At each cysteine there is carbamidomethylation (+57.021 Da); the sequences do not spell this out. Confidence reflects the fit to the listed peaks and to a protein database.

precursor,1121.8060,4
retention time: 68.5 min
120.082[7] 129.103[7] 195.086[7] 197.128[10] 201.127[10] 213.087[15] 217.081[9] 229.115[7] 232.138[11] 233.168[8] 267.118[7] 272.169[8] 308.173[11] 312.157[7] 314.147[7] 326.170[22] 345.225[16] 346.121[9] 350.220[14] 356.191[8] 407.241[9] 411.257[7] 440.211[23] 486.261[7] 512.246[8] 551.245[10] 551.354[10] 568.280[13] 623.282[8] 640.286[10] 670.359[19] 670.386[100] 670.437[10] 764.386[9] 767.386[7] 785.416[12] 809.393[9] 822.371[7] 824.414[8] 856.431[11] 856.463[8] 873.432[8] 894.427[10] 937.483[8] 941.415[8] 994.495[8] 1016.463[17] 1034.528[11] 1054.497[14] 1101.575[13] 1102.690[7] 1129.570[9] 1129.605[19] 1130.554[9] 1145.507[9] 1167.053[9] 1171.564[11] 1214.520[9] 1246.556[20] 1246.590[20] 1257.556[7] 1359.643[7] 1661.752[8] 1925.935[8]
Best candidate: VLHGITSYYHEFLGQQISEELIPDLNQITECADPVELGR - very likely, 90%
PTMs: only the fixed ones
Elemental formula: C199H307N51O65S
Calculated mass: 4483.2006 Da
Mass error: -1.3 ppm
Protein match: Protein Hook homolog 1 (Hook1, Q8BIL5)
Position in protein: 81-119
Organism: Mus musculus
Fragment assignments: 120.082: F immonium; 232.138: y2; 308.173: LHG internal; 312.157: DPV internal; 314.147: GQQ internal; 326.170: IPD internal; 345.225: y3; 346.121: SEE internal; 350.220: b3; 356.191: LNQ internal; 407.241: b4; 440.211: PDLN internal; 670.386: y6; 785.416: y7; 809.393: b14 2+; 856.463: y8; 873.432: b15 2+; 937.483: b16 2+; 1016.463: y9; 1034.528: b9; 1145.507: y10; 1246.590: y11; 1359.643: y12

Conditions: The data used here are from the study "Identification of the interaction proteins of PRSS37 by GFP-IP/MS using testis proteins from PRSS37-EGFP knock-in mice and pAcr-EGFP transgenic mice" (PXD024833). Taxonomy: Mus musculus. The sample: material: testis; genotype: pAcr-EGFP transgenic; extract: anti-GFP immunoprecipitation. Protease used: trypsin. These spectra were measured on TripleTOF 5600.